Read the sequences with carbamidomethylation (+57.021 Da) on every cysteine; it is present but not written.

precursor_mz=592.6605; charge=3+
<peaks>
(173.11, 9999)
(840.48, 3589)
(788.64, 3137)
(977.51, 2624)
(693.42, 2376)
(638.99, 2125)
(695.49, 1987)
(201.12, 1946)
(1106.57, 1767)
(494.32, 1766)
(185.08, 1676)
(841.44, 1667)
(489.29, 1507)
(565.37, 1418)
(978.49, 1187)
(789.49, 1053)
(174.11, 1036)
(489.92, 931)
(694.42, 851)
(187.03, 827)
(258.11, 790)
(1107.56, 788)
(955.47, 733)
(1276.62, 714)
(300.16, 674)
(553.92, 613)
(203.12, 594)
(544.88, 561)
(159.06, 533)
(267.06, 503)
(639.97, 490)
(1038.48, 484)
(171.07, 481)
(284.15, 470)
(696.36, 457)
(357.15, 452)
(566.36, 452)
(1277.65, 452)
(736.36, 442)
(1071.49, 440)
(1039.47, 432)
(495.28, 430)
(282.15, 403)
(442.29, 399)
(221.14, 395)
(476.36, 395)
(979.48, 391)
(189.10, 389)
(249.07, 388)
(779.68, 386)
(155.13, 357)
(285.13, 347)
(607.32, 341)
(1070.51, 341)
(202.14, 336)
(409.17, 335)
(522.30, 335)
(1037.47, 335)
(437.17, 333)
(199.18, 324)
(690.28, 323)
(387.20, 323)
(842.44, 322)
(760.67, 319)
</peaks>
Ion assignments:
mz,ion
173.11,a(2)
840.48,y(7)
788.64,y(14)²⁺
977.51,y(8)
693.42,y(6)
638.99,y(11)²⁺
695.49,y(12)²⁺
201.12,b(2)
1106.57,y(9)
494.32,y(4)
185.08,y(1)
841.44,y(7) isotope
489.29,y(8)²⁺
565.37,y(5)
978.49,y(8) isotope
694.42,y(6) isotope
258.11,b(3)
1107.56,y(9) isotope
1276.62,y(11)
553.92,y(9)²⁺
284.15,y(2)
566.36,y(5) isotope
1277.65,y(11) isotope
495.28,y(4) isotope
476.36,y(4)-H2O
199.18,y(3)²⁺
690.28,b(13)²⁺
387.20,b(4)
Potential peptides:
- SLGELGLEHFQAPLVR(+10.01)	0.99
Modified residues: a heavy SILAC label on R16 | Theoretical neutral mass: 1774.9605 Da | Share of listed intensity explained: 72% | Bonds covered: 13 of 15 | Protein: Opioid growth factor receptor (OGFR, Q9NZT2) | Taxon: Homo sapiens

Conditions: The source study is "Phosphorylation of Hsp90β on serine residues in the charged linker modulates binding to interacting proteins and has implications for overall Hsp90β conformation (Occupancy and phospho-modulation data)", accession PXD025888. The sample was obtained from Homo sapiens. Recorded on Orbitrap Fusion. Expect fragment mass errors of up to 0.5 m/z.